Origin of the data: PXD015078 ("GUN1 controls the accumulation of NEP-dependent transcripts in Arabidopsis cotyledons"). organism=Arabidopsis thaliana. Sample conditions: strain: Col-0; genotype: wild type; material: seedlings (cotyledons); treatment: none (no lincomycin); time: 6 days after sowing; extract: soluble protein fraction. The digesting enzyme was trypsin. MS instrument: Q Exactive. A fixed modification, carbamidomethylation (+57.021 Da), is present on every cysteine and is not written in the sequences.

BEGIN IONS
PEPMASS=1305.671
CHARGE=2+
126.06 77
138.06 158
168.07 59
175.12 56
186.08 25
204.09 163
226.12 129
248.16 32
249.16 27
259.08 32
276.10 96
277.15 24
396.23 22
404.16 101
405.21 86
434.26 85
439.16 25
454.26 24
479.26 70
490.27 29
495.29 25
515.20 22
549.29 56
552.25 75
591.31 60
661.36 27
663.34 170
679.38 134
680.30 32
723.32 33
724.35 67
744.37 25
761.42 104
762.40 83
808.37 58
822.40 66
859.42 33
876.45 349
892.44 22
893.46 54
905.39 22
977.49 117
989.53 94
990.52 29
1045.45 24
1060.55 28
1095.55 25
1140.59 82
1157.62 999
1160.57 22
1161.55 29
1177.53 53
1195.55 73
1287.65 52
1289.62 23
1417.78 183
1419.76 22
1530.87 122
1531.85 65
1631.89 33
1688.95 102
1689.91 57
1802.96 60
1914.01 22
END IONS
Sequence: LYQM(ox)QQNGTLLFPAINVNDSVTK
Probability correct: 0.99
PTMs: oxidation on M4; Theoretical neutral mass: 2609.3159 Da; Matched intensity: 63%; Bonds covered: 18 of 22; Neutral mass: 2609.327 Da
Annotation:
248.16	y2+
249.16	a2+
276.10	int. QM(ox)
277.15	b2+
396.23	int. PAIN
404.16	int. QM(ox)Q
405.21	b3+
434.26	y4+
439.16	int. YQM(ox)
495.29	int. PAINV
549.29	y5+
552.25	b4+
663.34	y6+
680.30	b5+
744.37	b6-CH4SO+
762.40	y7+
808.37	b6+
859.42	y8-NH3+
876.45	y8+
905.39	b7-NH3+
989.53	y9+
1060.55	y10+
1140.59	y11-NH3+
1157.62	y11+
1287.65	y12-NH3+
1289.62	b11-NH3+
1417.78	y13+
1530.87	y14+
1631.89	y15+
1688.95	y16+
1802.96	y17+
1914.01	y18-NH3+